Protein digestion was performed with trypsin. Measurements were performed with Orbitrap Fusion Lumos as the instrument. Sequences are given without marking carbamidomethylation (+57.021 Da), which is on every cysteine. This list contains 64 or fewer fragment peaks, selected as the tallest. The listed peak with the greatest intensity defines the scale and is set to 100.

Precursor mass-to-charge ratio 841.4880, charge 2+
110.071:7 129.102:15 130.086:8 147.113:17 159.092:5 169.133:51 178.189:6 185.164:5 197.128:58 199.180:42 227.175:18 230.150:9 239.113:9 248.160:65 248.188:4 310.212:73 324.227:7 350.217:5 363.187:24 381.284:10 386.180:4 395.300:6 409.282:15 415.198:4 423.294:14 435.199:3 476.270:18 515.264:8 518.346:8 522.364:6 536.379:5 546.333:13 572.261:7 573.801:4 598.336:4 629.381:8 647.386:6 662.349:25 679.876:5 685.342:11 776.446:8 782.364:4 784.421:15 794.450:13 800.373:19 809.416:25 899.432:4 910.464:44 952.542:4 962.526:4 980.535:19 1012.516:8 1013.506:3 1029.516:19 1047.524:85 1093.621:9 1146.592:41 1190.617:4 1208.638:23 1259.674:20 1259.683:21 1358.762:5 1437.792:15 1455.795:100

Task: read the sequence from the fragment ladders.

Precursor: m/z 841.4880; charge: 2+; neutral mass: 1680.961 Da.

Beginning at water plus a proton (19.018), read the y ions from the C-terminus:
y1 147.113: +128.095 = K
y2 248.160: +101.047 = T
y3 363.187: +115.027 = D
y4 476.270: +113.083 = L/I
y5 662.349: +186.079 = W
y6 809.416: +147.067 = F
y7 910.464: +101.048 = T
y8 1047.524: +137.060 = H
y9 1146.592: +99.068 = V
y10 1259.674: +113.082 = L/I
y12 1455.795: +196.121 = possibly P + V (order not shown)
Going from the last y ion to the whole peptide (MH+): 226.17 = tentatively L/I + L/I

b series, N-terminal end first, starting from the mass of a proton (1.007):
b2 227.175: +226.168 = tentatively L/I + L/I
b3 324.227: +97.052 = P
b4 423.294: +99.067 = V
b5 536.379: +113.085 = L/I

Partial sequence: [226.168 Da]PVLVHTFWLDTK. L is written for L/I.

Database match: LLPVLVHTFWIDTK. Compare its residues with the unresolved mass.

226.168 = LL (calculated 226.168)
Calculated mass 1680.960 Da; observed 1680.961 Da.

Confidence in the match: confident
Peak annotations:
imm H	110.071
y1-H2O	129.102
y1-NH3	130.086
y1	147.113
imm W	159.092
int PV-CO	169.133
int PV	197.128
a2	199.180
b2	227.175
y2-H2O	230.150
int HT	239.113
y2	248.160
int LPV	310.212
b3	324.227
int LVH	350.217
y3	363.187
int HTF	386.180
a4	395.300
int PVLV	409.282
int WID	415.198
b4	423.294
int TFW	435.199
y4	476.270
y8-H2O++	515.264
b5	536.379
int HTFW	572.261
y9++	573.801
int PVLVHT	647.386
y5	662.349
y11++	679.876
y6	809.416
y7	910.464
y8-H2O	1029.516
y8	1047.524
y9	1146.592
y10	1259.674
y12-H2O	1437.792
y12	1455.795